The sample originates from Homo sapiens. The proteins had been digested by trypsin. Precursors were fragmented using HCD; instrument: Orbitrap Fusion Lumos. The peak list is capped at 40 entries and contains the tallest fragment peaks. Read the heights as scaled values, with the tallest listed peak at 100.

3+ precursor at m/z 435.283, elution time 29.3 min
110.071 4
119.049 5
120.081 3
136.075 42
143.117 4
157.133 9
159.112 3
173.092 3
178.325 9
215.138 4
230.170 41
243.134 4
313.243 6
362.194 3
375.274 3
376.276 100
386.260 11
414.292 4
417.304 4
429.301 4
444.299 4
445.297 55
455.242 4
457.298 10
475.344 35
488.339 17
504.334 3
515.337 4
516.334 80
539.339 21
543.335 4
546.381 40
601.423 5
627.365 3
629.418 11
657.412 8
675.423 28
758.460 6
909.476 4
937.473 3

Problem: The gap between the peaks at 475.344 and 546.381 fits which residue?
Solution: Peak-to-peak difference 71.037; matches alanine (A), residue mass 71.037.

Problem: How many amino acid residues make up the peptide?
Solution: Number of residues: 8.

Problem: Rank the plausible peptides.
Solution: SK[TMT6plex]ALEAVK[TMT6plex]
Posterior probability: 0.99

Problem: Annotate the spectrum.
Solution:
internal-LE-CO 215.138
tag ion 230.170
internal-LE 243.134
y1 376.276
a2 417.304
internal-K[TMT6plex]A 429.301
b2 445.297
y2 475.344
a3 488.339
b3 516.334
y3 546.381
a4 601.423
b4 629.418
y4-H2O 657.412
y4 675.423
b5 758.460

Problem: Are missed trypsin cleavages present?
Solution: The number of missed sites is 1: after K2.

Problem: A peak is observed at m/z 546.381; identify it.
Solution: m/z 546.381 is labelled y3, which refers to the last 3 residues (AVK), charge 1+.

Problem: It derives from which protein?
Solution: Aldo-keto reductase family 1 member C2 (AKR1C2, P52895), residues 32 to 39.